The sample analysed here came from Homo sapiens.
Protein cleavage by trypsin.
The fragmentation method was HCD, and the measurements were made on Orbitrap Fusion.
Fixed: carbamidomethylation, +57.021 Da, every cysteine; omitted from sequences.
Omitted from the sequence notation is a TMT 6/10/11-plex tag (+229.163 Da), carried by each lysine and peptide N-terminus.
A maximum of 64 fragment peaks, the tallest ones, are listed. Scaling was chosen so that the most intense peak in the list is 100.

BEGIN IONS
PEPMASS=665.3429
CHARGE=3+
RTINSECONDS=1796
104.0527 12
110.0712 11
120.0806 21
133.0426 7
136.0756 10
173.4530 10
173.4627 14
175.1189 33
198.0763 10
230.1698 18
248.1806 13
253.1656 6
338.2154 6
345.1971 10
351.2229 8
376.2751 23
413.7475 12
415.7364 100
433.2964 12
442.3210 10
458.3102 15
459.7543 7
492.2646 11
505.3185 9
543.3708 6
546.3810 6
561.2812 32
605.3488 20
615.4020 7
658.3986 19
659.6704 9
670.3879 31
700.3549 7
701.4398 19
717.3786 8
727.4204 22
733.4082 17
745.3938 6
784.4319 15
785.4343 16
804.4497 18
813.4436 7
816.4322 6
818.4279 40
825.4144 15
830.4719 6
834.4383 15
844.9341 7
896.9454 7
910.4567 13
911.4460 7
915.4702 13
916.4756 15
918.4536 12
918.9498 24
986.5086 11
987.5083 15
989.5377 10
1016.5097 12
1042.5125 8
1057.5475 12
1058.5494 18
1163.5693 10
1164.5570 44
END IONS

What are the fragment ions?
[(175.1189, "y1"), (561.2812, "y5"), (717.3786, "y6"), (830.4719, "y7"), (415.7364, "y7++"), (825.4144, "y14++"), (345.1971, "b1"), (492.2646, "b2"), (605.3488, "b3"), (733.4082, "b4"), (804.4497, "b5"), (1164.5570, "b8"), (844.9341, "b13++"), (910.4567, "b14++"), (700.3549, "y6-NH3"), (813.4436, "y7-NH3"), (1042.5125, "y9-NH3"), (918.4536, "b6-NH3"), (659.6704, "p-NH3+++"), (104.0527, "imm M"), (120.0806, "imm F"), (230.1698, "intact tag")]

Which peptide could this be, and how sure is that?
#1 DFLQAMNDIRPSAMR, probability 99%

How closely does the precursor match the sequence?
Theory gives m/z 665.3432; the error is then -0.4 ppm.

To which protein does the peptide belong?
ATPase family gene 2 protein homolog A (AFG2A, Q8NB90), residues 601 to 615.

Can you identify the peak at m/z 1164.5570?
The peak at m/z 1164.5570 belongs to b8, i.e. the first 8 residues (DFLQAMND), charge 1+.